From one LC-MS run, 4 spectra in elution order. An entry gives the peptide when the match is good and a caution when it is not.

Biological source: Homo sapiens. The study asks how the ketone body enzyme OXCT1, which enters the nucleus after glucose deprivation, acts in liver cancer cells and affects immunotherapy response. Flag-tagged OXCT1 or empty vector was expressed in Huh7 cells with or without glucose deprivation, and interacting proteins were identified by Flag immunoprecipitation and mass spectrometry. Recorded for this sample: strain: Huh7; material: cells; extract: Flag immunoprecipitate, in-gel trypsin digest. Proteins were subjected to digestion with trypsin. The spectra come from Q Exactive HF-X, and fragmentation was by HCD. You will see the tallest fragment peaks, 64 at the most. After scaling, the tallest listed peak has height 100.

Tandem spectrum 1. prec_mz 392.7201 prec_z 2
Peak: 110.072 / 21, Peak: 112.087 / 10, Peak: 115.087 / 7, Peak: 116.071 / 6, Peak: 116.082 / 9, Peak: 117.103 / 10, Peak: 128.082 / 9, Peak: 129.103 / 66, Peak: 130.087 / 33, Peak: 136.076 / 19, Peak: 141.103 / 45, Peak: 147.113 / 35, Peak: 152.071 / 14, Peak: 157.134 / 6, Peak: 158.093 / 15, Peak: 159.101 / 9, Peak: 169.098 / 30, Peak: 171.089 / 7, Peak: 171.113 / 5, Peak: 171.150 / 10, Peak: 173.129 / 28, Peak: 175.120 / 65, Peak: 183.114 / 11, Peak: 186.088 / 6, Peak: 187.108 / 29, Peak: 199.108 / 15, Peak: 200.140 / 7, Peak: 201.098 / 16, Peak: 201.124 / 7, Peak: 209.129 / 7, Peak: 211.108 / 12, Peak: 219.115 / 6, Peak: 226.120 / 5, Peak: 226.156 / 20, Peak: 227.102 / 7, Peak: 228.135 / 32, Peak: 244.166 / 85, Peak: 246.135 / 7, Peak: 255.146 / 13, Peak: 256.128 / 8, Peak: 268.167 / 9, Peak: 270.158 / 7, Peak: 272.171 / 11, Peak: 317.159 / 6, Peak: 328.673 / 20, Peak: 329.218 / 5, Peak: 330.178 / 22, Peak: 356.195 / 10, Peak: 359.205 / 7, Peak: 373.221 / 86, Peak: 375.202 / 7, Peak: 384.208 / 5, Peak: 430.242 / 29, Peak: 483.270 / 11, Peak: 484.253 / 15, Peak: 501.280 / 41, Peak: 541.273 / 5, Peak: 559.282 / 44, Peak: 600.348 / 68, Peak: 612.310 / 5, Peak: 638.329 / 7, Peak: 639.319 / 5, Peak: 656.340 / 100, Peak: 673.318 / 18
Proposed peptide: KPEGTPR (confidence 0.99)
Modified residues: none
Precursor error: +2.2 ppm
Intensity explained: 35%
Neutral mass: 783.426 Da
Residues the ladder does not order: none
Ion assignments:
Peak: 110.072 / 21 "?", Peak: 112.087 / 10 "R-NH3 immonium", Peak: 115.087 / 7 "?", Peak: 116.071 / 6 "?", Peak: 116.082 / 9 "?", Peak: 117.103 / 10 "?", Peak: 128.082 / 9 "?", Peak: 129.103 / 66 "?", Peak: 130.087 / 33 "?", Peak: 136.076 / 19 "?", Peak: 141.103 / 45 "?", Peak: 147.113 / 35 "?", Peak: 152.071 / 14 "?", Peak: 157.134 / 6 "?", Peak: 158.093 / 15 "y1-NH3", Peak: 159.101 / 9 "?", Peak: 169.098 / 30 "?", Peak: 171.089 / 7 "?", Peak: 171.113 / 5 "?", Peak: 171.150 / 10 "?", Peak: 173.129 / 28 "?", Peak: 175.120 / 65 "y1", Peak: 183.114 / 11 "?", Peak: 186.088 / 6 "?", Peak: 187.108 / 29 "?", Peak: 199.108 / 15 "?", Peak: 200.140 / 7 "?", Peak: 201.098 / 16 "?", Peak: 201.124 / 7 "?", Peak: 209.129 / 7 "b2-NH3", Peak: 211.108 / 12 "?", Peak: 219.115 / 6 "?", Peak: 226.120 / 5 "?", Peak: 226.156 / 20 "b2", Peak: 227.102 / 7 "?", Peak: 228.135 / 32 "?", Peak: 244.166 / 85 "?", Peak: 246.135 / 7 "?", Peak: 255.146 / 13 "y2-NH3", Peak: 256.128 / 8 "internal-GTP", Peak: 268.167 / 9 "?", Peak: 270.158 / 7 "?", Peak: 272.171 / 11 "y2", Peak: 317.159 / 6 "?", Peak: 328.673 / 20 "y6++", Peak: 329.218 / 5 "?", Peak: 330.178 / 22 "?", Peak: 356.195 / 10 "y3-NH3", Peak: 359.205 / 7 "?", Peak: 373.221 / 86 "y3", Peak: 375.202 / 7 "?", Peak: 384.208 / 5 "prec-NH3++", Peak: 430.242 / 29 "y4", Peak: 483.270 / 11 "?", Peak: 484.253 / 15 "?", Peak: 501.280 / 41 "?", Peak: 541.273 / 5 "y5-H2O", Peak: 559.282 / 44 "y5", Peak: 600.348 / 68 "?", Peak: 612.310 / 5 "?", Peak: 638.329 / 7 "y6-H2O", Peak: 639.319 / 5 "?", Peak: 656.340 / 100 "y6", Peak: 673.318 / 18 "?"

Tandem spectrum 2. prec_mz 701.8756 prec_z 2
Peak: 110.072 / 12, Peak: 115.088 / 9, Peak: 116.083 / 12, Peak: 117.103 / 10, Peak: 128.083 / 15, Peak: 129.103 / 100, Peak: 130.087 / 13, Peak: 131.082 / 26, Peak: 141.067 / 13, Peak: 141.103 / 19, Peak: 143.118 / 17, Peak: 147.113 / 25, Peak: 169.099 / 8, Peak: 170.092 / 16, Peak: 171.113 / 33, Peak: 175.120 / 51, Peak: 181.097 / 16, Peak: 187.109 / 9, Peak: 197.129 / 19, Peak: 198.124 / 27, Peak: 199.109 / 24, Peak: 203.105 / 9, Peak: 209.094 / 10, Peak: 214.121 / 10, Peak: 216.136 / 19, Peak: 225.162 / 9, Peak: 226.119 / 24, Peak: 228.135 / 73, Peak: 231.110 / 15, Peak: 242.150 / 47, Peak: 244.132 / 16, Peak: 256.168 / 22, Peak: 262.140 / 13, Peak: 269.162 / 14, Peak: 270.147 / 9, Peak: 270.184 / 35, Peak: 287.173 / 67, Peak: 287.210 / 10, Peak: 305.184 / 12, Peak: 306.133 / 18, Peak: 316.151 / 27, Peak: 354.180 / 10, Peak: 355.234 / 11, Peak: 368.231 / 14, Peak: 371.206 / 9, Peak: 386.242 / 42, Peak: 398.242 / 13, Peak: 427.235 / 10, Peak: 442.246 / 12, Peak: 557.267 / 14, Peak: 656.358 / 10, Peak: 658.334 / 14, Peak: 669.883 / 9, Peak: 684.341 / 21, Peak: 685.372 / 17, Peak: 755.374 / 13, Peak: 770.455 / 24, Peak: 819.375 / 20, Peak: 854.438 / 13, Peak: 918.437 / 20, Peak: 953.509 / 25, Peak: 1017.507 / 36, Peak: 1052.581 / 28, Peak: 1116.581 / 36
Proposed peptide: TK(cam)VVVTM(ox)EHSAK (confidence 0.55); else (cam)-TKVVVTM(ox)EHSAK (confidence 0.20); else another sequence or form (confidence 0.25)
The doubt is over which residue is modified.
Neutral mass: 1401.737 Da
Ion assignments (top candidate):
Peak: 110.072 / 12 "H immonium", Peak: 115.088 / 9 "?", Peak: 116.083 / 12 "?", Peak: 117.103 / 10 "?", Peak: 128.083 / 15 "?", Peak: 129.103 / 100 "y1-H2O", Peak: 130.087 / 13 "y1-NH3", Peak: 131.082 / 26 "?", Peak: 141.067 / 13 "?", Peak: 141.103 / 19 "?", Peak: 143.118 / 17 "?", Peak: 147.113 / 25 "y1", Peak: 169.099 / 8 "?", Peak: 170.092 / 16 "?", Peak: 171.113 / 33 "?", Peak: 175.120 / 51 "?", Peak: 181.097 / 16 "?", Peak: 187.109 / 9 "?", Peak: 197.129 / 19 "?", Peak: 198.124 / 27 "?", Peak: 199.109 / 24 "?", Peak: 203.105 / 9 "?", Peak: 209.094 / 10 "?", Peak: 214.121 / 10 "?", Peak: 216.136 / 19 "?", Peak: 225.162 / 9 "?", Peak: 226.119 / 24 "?", Peak: 228.135 / 73 "?", Peak: 231.110 / 15 "?", Peak: 242.150 / 47 "?", Peak: 244.132 / 16 "?", Peak: 256.168 / 22 "?", Peak: 262.140 / 13 "?", Peak: 269.162 / 14 "b2-H2O", Peak: 270.147 / 9 "b2-NH3", Peak: 270.184 / 35 "?", Peak: 287.173 / 67 "b2", Peak: 287.210 / 10 "?", Peak: 305.184 / 12 "y3", Peak: 306.133 / 18 "?", Peak: 316.151 / 27 "?", Peak: 354.180 / 10 "?", Peak: 355.234 / 11 "?", Peak: 368.231 / 14 "b3-H2O", Peak: 371.206 / 9 "?", Peak: 386.242 / 42 "b3", Peak: 398.242 / 13 "?", Peak: 427.235 / 10 "?", Peak: 442.246 / 12 "y4", Peak: 557.267 / 14 "?", Peak: 656.358 / 10 "?", Peak: 658.334 / 14 "?", Peak: 669.883 / 9 "?", Peak: 684.341 / 21 "?", Peak: 685.372 / 17 "?", Peak: 755.374 / 13 "y7-CH4SO", Peak: 770.455 / 24 "?", Peak: 819.375 / 20 "y7", Peak: 854.438 / 13 "y8-CH4SO", Peak: 918.437 / 20 "y8", Peak: 953.509 / 25 "y9-CH4SO", Peak: 1017.507 / 36 "y9", Peak: 1052.581 / 28 "y10-CH4SO", Peak: 1116.581 / 36 "y10"

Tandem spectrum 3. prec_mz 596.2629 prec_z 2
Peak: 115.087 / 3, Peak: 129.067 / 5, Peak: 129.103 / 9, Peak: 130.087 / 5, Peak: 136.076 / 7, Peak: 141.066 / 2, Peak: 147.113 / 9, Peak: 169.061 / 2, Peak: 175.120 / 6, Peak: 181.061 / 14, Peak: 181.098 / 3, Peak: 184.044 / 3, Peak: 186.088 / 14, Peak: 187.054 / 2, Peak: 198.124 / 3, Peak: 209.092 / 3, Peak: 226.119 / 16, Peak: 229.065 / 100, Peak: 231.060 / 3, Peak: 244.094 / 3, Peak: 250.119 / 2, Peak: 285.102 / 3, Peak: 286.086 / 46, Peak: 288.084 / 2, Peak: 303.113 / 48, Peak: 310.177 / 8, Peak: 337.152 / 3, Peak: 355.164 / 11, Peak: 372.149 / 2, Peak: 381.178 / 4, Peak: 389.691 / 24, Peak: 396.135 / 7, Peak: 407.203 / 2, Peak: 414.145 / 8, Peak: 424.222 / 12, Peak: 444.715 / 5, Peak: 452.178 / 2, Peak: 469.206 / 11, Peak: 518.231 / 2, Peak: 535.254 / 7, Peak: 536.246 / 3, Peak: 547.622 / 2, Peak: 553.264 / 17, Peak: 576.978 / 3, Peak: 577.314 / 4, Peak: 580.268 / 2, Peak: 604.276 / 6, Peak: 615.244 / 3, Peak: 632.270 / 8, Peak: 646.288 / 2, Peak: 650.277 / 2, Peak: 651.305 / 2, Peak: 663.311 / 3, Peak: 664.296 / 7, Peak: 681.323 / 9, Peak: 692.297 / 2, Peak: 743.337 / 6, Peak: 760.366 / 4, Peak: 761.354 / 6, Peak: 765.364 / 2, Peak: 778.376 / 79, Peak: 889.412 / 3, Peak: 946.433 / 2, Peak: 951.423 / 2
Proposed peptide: MN(-nh3)GQPQENYK (confidence 0.60); else MNGQ(-nh3)PQENYK (confidence 0.15); else another sequence or form (confidence 0.25)
The doubt is over which residue is modified.
Neutral mass: 1190.511 Da
Ion assignments (top candidate):
Peak: 115.087 / 3 "?", Peak: 129.067 / 5 "?", Peak: 129.103 / 9 "y1-H2O", Peak: 130.087 / 5 "y1-NH3", Peak: 136.076 / 7 "Y immonium", Peak: 141.066 / 2 "?", Peak: 147.113 / 9 "y1", Peak: 169.061 / 2 "?", Peak: 175.120 / 6 "?", Peak: 181.061 / 14 "?", Peak: 181.098 / 3 "?", Peak: 184.044 / 3 "?", Peak: 186.088 / 14 "internal-GQ", Peak: 187.054 / 2 "?", Peak: 198.124 / 3 "internal-QP-CO", Peak: 209.092 / 3 "?", Peak: 226.119 / 16 "internal-QP", Peak: 229.065 / 100 "b2", Peak: 231.060 / 3 "?", Peak: 244.094 / 3 "internal-EN", Peak: 250.119 / 2 "?", Peak: 285.102 / 3 "?", Peak: 286.086 / 46 "b3", Peak: 288.084 / 2 "?", Peak: 303.113 / 48 "?", Peak: 310.177 / 8 "y2", Peak: 337.152 / 3 "internal-PQE-H2O", Peak: 355.164 / 11 "internal-PQE", Peak: 372.149 / 2 "?", Peak: 381.178 / 4 "y6-NH3++", Peak: 389.691 / 24 "y6++", Peak: 396.135 / 7 "b4-H2O", Peak: 407.203 / 2 "?", Peak: 414.145 / 8 "b4", Peak: 424.222 / 12 "y3", Peak: 444.715 / 5 "y7-H2O++", Peak: 452.178 / 2 "?", Peak: 469.206 / 11 "internal-PQEN", Peak: 518.231 / 2 "?", Peak: 535.254 / 7 "y4-H2O", Peak: 536.246 / 3 "?", Peak: 547.622 / 2 "?", Peak: 553.264 / 17 "y4", Peak: 576.978 / 3 "?", Peak: 577.314 / 4 "?", Peak: 580.268 / 2 "?", Peak: 604.276 / 6 "?", Peak: 615.244 / 3 "?", Peak: 632.270 / 8 "internal-PQENY", Peak: 646.288 / 2 "?", Peak: 650.277 / 2 "?", Peak: 651.305 / 2 "?", Peak: 663.311 / 3 "y5-H2O", Peak: 664.296 / 7 "y5-NH3", Peak: 681.323 / 9 "y5", Peak: 692.297 / 2 "?", Peak: 743.337 / 6 "?", Peak: 760.366 / 4 "y6-H2O", Peak: 761.354 / 6 "y6-NH3", Peak: 765.364 / 2 "?", Peak: 778.376 / 79 "y6", Peak: 889.412 / 3 "y7-NH3", Peak: 946.433 / 2 "y8-NH3", Peak: 951.423 / 2 "?"

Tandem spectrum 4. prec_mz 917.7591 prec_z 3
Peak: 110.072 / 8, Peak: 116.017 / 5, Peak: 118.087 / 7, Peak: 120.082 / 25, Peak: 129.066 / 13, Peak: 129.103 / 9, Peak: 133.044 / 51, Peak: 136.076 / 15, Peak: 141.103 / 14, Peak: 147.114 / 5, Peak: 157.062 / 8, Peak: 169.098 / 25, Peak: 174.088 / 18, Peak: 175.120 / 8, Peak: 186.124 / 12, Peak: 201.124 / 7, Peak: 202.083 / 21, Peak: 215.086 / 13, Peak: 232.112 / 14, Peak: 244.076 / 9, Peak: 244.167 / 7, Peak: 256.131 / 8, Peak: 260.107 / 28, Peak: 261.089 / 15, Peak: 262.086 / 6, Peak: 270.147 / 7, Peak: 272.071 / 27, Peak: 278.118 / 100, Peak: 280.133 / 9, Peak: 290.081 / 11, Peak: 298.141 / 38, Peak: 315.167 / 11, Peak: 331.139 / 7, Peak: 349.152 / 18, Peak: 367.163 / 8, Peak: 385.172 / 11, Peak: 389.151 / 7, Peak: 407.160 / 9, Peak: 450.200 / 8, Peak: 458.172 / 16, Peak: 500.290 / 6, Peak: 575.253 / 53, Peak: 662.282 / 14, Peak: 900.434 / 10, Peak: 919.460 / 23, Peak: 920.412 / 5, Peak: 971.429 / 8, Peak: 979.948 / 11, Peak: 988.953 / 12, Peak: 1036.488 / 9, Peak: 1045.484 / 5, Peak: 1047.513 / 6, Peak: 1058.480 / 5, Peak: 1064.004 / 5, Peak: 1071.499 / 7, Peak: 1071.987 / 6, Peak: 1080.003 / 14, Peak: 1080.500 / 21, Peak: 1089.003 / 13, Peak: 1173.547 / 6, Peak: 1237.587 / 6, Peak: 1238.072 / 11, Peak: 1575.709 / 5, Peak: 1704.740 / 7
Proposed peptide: NSFTC(cam)QVTHEGNTVEK(cam)SLSPAEC(cam)V (confidence 0.70); else another sequence or form (confidence 0.30)
Neutral mass: 2750.255 Da
Ion assignments:
Peak: 110.072 / 8 "H immonium", Peak: 116.017 / 5 "?", Peak: 118.087 / 7 "y1", Peak: 120.082 / 25 "F immonium", Peak: 129.066 / 13 "?", Peak: 129.103 / 9 "?", Peak: 133.044 / 51 "C(cam) immonium", Peak: 136.076 / 15 "?", Peak: 141.103 / 14 "internal-PA-CO", Peak: 147.114 / 5 "?", Peak: 157.062 / 8 "?", Peak: 169.098 / 25 "internal-PA", Peak: 174.088 / 18 "a2", Peak: 175.120 / 8 "?", Peak: 186.124 / 12 "?", Peak: 201.124 / 7 "internal-VT", Peak: 202.083 / 21 "b2", Peak: 215.086 / 13 "?", Peak: 232.112 / 14 "?", Peak: 244.076 / 9 "internal-TC(cam)-H2O", Peak: 244.167 / 7 "?", Peak: 256.131 / 8 "internal-SPA", Peak: 260.107 / 28 "y2-H2O", Peak: 261.089 / 15 "?", Peak: 262.086 / 6 "internal-TC(cam)", Peak: 270.147 / 7 "?", Peak: 272.071 / 27 "internal-EC(cam)-H2O", Peak: 278.118 / 100 "y2", Peak: 280.133 / 9 "internal-PAE-H2O", Peak: 290.081 / 11 "internal-EC(cam)", Peak: 298.141 / 38 "internal-PAE", Peak: 315.167 / 11 "internal-EK(cam)", Peak: 331.139 / 7 "b3-H2O", Peak: 349.152 / 18 "b3", Peak: 367.163 / 8 "?", Peak: 385.172 / 11 "internal-SPAE", Peak: 389.151 / 7 "y3-H2O", Peak: 407.160 / 9 "y3", Peak: 450.200 / 8 "b4", Peak: 458.172 / 16 "internal-PAEC(cam)", Peak: 500.290 / 6 "?", Peak: 575.253 / 53 "y5", Peak: 662.282 / 14 "y6", Peak: 900.434 / 10 "?", Peak: 919.460 / 23 "?", Peak: 920.412 / 5 "?", Peak: 971.429 / 8 "?", Peak: 979.948 / 11 "b17-H2O++", Peak: 988.953 / 12 "b17++", Peak: 1036.488 / 9 "b18-H2O++", Peak: 1045.484 / 5 "b18++", Peak: 1047.513 / 6 "y9", Peak: 1058.480 / 5 "?", Peak: 1064.004 / 5 "?", Peak: 1071.499 / 7 "y19++", Peak: 1071.987 / 6 "?", Peak: 1080.003 / 14 "b19-H2O++", Peak: 1080.500 / 21 "b19-NH3++", Peak: 1089.003 / 13 "b19++", Peak: 1173.547 / 6 "?", Peak: 1237.587 / 6 "b22++", Peak: 1238.072 / 11 "?", Peak: 1575.709 / 5 "b14", Peak: 1704.740 / 7 "b15"